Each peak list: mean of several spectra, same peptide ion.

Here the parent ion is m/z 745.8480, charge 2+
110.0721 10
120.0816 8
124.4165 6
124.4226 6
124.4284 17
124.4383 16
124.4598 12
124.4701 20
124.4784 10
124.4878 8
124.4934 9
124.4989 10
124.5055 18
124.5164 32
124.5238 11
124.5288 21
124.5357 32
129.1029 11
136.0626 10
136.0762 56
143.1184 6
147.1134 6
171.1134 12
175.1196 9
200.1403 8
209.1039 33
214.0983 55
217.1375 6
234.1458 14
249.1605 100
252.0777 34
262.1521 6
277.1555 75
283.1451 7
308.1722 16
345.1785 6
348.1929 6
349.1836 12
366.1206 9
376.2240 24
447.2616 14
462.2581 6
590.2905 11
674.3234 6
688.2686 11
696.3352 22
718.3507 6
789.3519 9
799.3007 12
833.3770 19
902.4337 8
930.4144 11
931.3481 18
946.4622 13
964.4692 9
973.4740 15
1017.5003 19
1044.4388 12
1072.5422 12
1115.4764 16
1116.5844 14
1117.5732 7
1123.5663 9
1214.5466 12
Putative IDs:
- YIVALDQGTT(ph)SSR, 0.50
- YIVALDQGT(ph)TSSR, 0.40
- YIVALDQGTTS(ph)SR, 0.05
The doubt is over which residue is modified.
Source protein: Glycerol kinase (glpK, P0A6F3)
Protein positions: 6-18
Protein's organism: Escherichia coli
Ions assigned under the best match: [(249.1605, "a2"), (277.1555, "b2"), (136.0762, "Y immonium"), (376.2240, "b3"), (1017.5003, "y10-H3PO4"), (833.3770, "y8-H3PO4"), (931.3481, "y8"), (1115.4764, "y10"), (447.2616, "b4"), (946.4622, "y9-H3PO4"), (1214.5466, "y11"), (799.3007, "y7-NH3"), (349.1836, "y3"), (1044.4388, "y9"), (171.1134, "internal-VA"), (590.2905, "y6-H3PO4"), (688.2686, "y6"), (175.1196, "y1"), (718.3507, "y7-H3PO4"), (262.1521, "y2"), (143.1184, "internal-VA-CO")]

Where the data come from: Source species: Escherichia coli. Tandem mass spectra were obtained by HCD.